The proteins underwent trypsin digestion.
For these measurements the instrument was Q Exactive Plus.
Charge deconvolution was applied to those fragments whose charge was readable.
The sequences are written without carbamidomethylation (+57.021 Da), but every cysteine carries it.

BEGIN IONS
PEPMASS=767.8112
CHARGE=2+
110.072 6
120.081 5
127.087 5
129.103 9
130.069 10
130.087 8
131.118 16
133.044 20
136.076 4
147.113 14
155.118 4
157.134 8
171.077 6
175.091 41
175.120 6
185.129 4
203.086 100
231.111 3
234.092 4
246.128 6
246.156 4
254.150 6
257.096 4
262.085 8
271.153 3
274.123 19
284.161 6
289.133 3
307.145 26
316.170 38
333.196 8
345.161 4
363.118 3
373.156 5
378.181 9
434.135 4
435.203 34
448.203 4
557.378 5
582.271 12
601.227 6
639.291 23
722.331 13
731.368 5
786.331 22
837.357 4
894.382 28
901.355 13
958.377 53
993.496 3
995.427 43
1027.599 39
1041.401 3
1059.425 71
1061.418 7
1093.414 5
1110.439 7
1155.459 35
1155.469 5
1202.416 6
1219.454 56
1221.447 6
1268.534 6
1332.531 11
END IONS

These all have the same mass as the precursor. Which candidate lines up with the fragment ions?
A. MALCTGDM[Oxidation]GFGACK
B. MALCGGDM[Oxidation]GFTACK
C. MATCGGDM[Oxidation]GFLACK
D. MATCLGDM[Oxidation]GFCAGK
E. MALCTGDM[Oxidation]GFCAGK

The answer is MALCTGDM[Oxidation]GFGACK, option A.

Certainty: very strong
Peak labels: 120.081 (imm F), 129.103 (y1-H2O), 130.087 (y1-NH3), 133.044 (imm C(cam)), 147.113 (y1), 157.134 (int(AL-CO)), 175.091 (a2), 185.129 (int(AL)), 203.086 (b2), 234.092 (int(CT-CO)), 246.128 (int(LC-CO)), 262.085 (int(CT)), 274.123 (int(LC)), 289.133 (y2-H2O), 307.145 (y2), 316.170 (b3), 345.161 (int(ALC)), 378.181 (y3), 434.135 (int(CTGD)), 435.203 (y4), 582.271 (y5), 601.227 (y11-H2O(2+)), 639.291 (y6), 722.331 (y7-CH4SO), 786.331 (y7), 837.357 (y8-CH4SO), 894.382 (y9-CH4SO), 901.355 (y8), 958.377 (y9), 995.427 (y10-CH4SO), 1059.425 (y10), 1155.459 (y11-CH4SO), 1219.454 (y11), 1268.534 (y12-CH4SO), 1332.531 (y12)